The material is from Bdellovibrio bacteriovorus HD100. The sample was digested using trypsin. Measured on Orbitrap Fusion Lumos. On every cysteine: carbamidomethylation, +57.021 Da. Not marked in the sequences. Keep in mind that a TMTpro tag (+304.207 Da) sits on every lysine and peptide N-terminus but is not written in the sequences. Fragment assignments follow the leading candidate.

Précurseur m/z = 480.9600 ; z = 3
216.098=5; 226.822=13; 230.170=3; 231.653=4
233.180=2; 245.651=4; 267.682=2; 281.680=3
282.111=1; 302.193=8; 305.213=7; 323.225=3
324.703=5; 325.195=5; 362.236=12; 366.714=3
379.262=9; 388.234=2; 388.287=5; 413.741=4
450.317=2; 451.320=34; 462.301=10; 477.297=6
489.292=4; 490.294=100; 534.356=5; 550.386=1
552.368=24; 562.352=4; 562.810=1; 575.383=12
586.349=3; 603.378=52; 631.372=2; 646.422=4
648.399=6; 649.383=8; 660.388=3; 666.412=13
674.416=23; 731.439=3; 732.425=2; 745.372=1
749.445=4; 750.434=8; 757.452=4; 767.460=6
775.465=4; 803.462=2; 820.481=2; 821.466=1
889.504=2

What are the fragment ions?
y_1 +K at 451.320, y_2 +T at 552.368, y_3 +N at 666.412, y_4 +T at 767.460, b_1 +G at 362.236, b_2 +Q at 490.294, b_3 +L at 603.378, b_4 +A at 674.416, b_5 +T at 775.465, b_6 +N at 889.504, y_2-18 at 534.356, y_2-18^2 at 267.682, y_3-18 at 648.399, y_3-17 at 649.383, y_3-18^2 at 324.703, y_3-17^2 at 325.195, y_4-18 at 749.445, y_4-17 at 750.434, y_5-18 at 820.481, y_5-17 at 821.466, b_3-17 at 586.349, b_5-18 at 757.452, a_2 at 462.301, a_3 at 575.383, a_4 at 646.422, internal TN at 216.098, whole tag at 305.213

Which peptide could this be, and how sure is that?
  GQLATNTK - 99%

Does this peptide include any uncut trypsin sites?
No.